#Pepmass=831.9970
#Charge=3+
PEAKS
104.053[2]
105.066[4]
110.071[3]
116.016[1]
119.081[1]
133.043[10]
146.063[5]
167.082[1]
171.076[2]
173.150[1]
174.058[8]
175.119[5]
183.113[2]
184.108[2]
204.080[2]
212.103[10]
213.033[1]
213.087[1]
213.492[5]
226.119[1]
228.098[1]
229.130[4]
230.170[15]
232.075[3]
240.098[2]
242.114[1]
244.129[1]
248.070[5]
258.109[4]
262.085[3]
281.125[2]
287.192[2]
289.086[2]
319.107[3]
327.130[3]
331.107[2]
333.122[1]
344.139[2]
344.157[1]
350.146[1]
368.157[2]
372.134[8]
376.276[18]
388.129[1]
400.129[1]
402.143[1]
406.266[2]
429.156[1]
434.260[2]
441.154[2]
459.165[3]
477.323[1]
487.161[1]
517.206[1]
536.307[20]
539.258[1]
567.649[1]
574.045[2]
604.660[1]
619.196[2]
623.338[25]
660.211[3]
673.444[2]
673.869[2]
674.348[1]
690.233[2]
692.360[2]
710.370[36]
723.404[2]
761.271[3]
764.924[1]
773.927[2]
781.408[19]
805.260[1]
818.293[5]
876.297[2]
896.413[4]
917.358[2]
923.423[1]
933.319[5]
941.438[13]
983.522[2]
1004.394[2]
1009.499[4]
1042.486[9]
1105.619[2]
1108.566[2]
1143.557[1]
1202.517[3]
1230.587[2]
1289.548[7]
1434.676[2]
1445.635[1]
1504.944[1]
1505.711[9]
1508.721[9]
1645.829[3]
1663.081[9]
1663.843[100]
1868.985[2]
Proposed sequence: [Acetyl]-MDPNC[Carbamidomethyl]SC[Carbamidomethyl]AAGVSC[Carbamidomethyl]TC[Carbamidomethyl]ASSC[Carbamidomethyl]K[TMT6plex] - almost certain
PTMs: acetylation on the N-terminus, carbamidomethylation on C5, carbamidomethylation on C7, carbamidomethylation on C13, carbamidomethylation on C15, carbamidomethylation on C19 and a TMT 6/10/11-plex tag on K20; Chemical formula: C91[13C]4H157N28[15N]O37S6; Precursor error: -1.3 ppm; Matched intensity: 44%; Backbone bonds with an ion: 13 of 19; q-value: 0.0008; Neutral mass: 2492.969 Da
Peak identities: 104.053 = imm M; 133.043 = imm C(cam); 146.063 = a1; 174.058 = b1; 226.119 = internal GVS-H2O; 230.170 = whole tag; 244.129 = internal GVS; 289.086 = b2; 319.107 = internal SC[Carbamidomethyl]A; 327.130 = internal DPN; 333.122 = internal TC[Carbamidomethyl]A; 372.134 = internal PNC[Carbamidomethyl]; 376.276 = y1; 459.165 = internal PNC[Carbamidomethyl]S; 487.161 = internal DPNC[Carbamidomethyl]; 536.307 = y2; 619.196 = internal PNC[Carbamidomethyl]SC[Carbamidomethyl]; 623.338 = y3; 660.211 = b5; 690.233 = internal PNC[Carbamidomethyl]SC[Carbamidomethyl]A; 692.360 = y4-H2O; 710.370 = y4; 781.408 = y5; 923.423 = y6-H2O; 941.438 = y6; 1042.486 = y7; 1202.517 = y8; 1289.548 = y9; 1445.635 = y11

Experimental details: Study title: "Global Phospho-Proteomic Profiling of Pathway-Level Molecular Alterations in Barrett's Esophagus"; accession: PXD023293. Sample organism: Homo sapiens. The sample: material: esophageal biopsy; multiplexed: Barrett's esophagus, paired adjacent normal and non-Barrett's control biopsies. Proteins were proteolysed with trypsin. The mass spectrometer used for acquisition was Q Exactive HF-X. Where isotope peaks gave a fragment's charge, it was converted to its singly charged m/z.